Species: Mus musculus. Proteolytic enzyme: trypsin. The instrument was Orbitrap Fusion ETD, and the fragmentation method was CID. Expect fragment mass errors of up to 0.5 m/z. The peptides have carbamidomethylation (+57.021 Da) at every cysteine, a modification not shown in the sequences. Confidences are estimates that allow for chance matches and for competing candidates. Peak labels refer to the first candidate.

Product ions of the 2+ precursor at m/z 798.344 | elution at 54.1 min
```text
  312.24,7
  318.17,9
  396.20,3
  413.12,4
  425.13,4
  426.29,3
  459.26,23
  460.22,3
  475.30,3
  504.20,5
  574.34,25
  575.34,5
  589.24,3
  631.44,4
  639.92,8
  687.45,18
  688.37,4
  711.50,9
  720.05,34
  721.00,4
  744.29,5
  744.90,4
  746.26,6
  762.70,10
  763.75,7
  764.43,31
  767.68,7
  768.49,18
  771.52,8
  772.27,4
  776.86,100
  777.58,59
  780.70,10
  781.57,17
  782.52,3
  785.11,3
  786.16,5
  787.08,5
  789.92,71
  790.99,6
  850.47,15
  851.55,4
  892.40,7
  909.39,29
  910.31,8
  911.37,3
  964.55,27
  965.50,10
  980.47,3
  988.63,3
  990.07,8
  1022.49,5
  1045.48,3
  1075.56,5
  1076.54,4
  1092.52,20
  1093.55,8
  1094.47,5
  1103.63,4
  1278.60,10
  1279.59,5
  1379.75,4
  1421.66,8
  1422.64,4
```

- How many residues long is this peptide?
  The peptide has 11 residues.

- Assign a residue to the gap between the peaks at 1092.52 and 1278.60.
  The gap amounts to 186.08; the matching residue is tryptophan (W) at residue mass 186.08.

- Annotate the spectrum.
  y2 = 312.24; b2 = 318.17; y3 = 459.26; y3+i = 460.22; b3 = 504.20; y4 = 574.34; y4+i = 575.34; y9²⁺ = 639.92; y5 = 687.45; y5+i = 688.37; y10²⁺ = 720.05; b5 = 746.26; y6 = 850.47; y6+i = 851.55; b6-NH3 = 892.40; b6 = 909.39; b6+i = 910.31; y7 = 964.55; y7+i = 965.50; b7 = 1022.49; y8-NH3 = 1075.56; y8-NH3+i = 1076.54; y8 = 1092.52; y8+i = 1093.55; y9 = 1278.60; y9+i = 1279.59; b10 = 1421.66; b10+i = 1422.64

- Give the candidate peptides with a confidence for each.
  (carb)-NCWQNYLDFHR
Match probability: 0.90

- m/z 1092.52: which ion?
  m/z 1092.52 is identified as y8, representing the last 8 residues (QNYLDFHR), charge 1+.

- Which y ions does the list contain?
  y2, y3, y4, y5, y6, y7, y8, y9 and y10.

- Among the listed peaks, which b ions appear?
  b2, b3, b5, b6, b7 and b10.